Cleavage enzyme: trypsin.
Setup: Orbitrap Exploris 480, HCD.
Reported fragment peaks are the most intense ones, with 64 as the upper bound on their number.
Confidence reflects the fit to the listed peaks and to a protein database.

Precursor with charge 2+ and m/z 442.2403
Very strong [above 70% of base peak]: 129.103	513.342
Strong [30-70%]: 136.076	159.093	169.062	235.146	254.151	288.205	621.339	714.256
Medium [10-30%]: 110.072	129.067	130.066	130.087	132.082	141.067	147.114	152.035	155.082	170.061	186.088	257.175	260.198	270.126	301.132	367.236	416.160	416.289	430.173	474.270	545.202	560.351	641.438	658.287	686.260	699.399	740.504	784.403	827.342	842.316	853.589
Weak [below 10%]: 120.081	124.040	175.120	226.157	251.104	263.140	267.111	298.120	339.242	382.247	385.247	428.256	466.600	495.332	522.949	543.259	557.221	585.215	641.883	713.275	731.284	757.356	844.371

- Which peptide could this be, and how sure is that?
  1. VYFADLR (confidence 0.95)

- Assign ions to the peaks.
  m/z 621.339: y5
m/z 136.076: Imm-Y
m/z 288.205: y2
m/z 235.146: a2
m/z 784.403: y6
m/z 474.270: y4
m/z 263.140: b2
m/z 120.081: Imm-F
m/z 175.120: y1
Apparently also in the isolation window: GQWDYHEIVKPGVLK, 4+, precursor 442.99. Ions: y1 147.114, b2 186.088, y2 260.198, y4 416.289, y5 513.342, y6 641.438, y7 740.504, y8 853.589